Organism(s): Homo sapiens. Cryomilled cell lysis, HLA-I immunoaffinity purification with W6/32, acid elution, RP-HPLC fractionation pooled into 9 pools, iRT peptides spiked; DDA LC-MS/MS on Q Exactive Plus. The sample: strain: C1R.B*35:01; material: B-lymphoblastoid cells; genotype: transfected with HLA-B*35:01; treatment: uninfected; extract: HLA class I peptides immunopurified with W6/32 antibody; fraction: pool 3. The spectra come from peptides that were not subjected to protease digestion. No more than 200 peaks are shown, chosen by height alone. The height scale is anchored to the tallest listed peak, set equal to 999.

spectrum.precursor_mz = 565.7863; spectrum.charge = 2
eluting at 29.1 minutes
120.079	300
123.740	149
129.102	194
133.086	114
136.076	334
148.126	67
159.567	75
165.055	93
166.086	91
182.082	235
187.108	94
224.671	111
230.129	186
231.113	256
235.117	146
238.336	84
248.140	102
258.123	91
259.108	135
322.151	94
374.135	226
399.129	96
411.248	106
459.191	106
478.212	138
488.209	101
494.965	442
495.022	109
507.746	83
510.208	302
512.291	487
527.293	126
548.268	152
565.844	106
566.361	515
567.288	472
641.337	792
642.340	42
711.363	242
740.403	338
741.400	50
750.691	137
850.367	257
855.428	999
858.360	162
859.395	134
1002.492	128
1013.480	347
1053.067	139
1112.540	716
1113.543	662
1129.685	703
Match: QFDVETRHV (99%)
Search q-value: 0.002
Protein match: WD repeat and FYVE domain-containing protein 2 (WDFY2, Q96P53)
Protein positions: 162-170
Neutral mass: 1129.558 Da
Stretches of unproven order: R7-H8
Peaks accounted for:
  120.079 immonium F
  248.140 a2
  258.123 b2-H2O
  259.108 b2-NH3
  374.135 b3-NH3
  411.248 y3
  512.291 y4
  641.337 y5
  642.340 y5 isotope
  740.403 y6
  741.400 y6 isotope
  855.428 y7
  859.395 b7-NH3
  1002.492 y8
  1013.480 b8